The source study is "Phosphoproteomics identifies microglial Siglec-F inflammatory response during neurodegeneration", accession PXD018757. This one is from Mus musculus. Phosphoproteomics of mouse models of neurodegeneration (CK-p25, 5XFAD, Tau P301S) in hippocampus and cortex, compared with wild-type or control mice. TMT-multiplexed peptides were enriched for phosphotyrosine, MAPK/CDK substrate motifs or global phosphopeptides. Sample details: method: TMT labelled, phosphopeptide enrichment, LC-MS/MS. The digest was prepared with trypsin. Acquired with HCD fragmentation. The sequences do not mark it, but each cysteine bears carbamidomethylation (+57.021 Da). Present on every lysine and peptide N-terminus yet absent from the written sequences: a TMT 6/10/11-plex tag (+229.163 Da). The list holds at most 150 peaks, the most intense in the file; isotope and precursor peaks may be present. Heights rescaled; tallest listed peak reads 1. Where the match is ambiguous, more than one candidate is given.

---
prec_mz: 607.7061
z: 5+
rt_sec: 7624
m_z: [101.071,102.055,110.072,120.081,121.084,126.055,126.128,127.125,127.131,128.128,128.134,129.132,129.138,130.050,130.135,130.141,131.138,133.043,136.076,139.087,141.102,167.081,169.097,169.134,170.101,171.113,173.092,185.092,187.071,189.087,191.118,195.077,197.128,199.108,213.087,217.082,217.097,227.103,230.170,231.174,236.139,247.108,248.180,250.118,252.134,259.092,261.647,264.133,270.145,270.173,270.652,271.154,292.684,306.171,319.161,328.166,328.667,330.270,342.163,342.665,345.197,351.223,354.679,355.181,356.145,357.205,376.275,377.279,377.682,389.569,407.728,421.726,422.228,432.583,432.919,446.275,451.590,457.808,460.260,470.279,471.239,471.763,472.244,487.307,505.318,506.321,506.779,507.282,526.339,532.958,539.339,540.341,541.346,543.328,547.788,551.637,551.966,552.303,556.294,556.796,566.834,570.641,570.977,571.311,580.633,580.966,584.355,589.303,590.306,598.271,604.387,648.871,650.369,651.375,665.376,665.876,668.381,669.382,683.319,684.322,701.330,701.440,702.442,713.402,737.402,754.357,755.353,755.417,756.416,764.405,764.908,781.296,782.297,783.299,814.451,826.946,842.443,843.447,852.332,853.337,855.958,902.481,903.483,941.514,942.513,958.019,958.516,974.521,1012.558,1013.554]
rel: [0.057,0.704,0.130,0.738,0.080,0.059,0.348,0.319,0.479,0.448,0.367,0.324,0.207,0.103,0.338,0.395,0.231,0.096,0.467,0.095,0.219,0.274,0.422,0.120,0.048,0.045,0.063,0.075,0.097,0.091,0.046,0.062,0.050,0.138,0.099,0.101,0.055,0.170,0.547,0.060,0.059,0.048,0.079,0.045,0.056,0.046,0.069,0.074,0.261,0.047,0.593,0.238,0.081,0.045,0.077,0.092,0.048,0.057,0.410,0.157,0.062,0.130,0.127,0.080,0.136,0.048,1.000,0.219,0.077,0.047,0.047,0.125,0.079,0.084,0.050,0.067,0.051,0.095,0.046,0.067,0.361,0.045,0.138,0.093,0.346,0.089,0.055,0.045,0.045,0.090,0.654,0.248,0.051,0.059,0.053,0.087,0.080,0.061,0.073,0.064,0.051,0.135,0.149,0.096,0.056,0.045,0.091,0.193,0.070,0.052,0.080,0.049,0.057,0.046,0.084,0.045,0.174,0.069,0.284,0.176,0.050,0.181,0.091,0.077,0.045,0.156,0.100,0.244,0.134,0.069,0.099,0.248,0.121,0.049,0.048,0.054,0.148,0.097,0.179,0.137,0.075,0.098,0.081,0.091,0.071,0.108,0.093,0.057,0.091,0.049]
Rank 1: DGS[+79.9663]PDAPATPEKEEVAFSEYK
Assignment confidence: good, 90%
Mods: phosphorylation on S3
Monoisotopic mass: 3033.4829 Da
Share of listed intensity explained: 55%
Protein's organism: Mus musculus
Neutral mass: 3033.494 Da
Assignments: 376.275 [y1]; 539.339 [y2]; 270.173 [y2^2+]; 668.381 [y3]; 755.417 [y4]; 902.481 [y5]; 345.197 [b1]; 781.296 [b5]; 852.332 [b6]; 650.369 [y3-H2O]; 737.402 [y4-H2O]; 471.239 [b3-H3PO4]; 683.319 [b5-H3PO4]; 754.357 [b6-H3PO4]; 252.134 [internal-PAT-H2O]; 270.145 [internal-PAT]; 713.402 [internal-PEKE]; 842.443 [internal-PEKEE]; 941.514 [internal-PEKEEV]; 102.055 [Imm-E]; 120.081 [Imm-F]; 136.076 [Imm-Y]; 230.170 [tag ion]; 126.128 [reporter]; 127.125 [reporter]; 127.131 [reporter]; 128.128 [reporter]; 128.134 [reporter]; 129.132 [reporter]; 129.138 [reporter]; 130.135 [reporter]; 130.141 [reporter]; 131.138 [reporter]; 121.084 [Imm-F 13C]; 231.174 [tag ion 13C]; 377.279 [y1 13C]; 472.244 [b3-H3PO4 13C]; 540.341 [y2 13C]; 541.346 [y2 13C2]; 651.375 [y3-H2O 13C]; 669.382 [y3 13C]; 684.322 [b5-H3PO4 13C]; 755.353 [b6-H3PO4 13C]; 756.416 [y4 13C]; 782.297 [b5 13C]; 783.299 [b5 13C2]; 843.447 [internal-PEKEE 13C]; 853.337 [b6 13C]; 903.483 [y5 13C]; 942.513 [internal-PEKEEV 13C]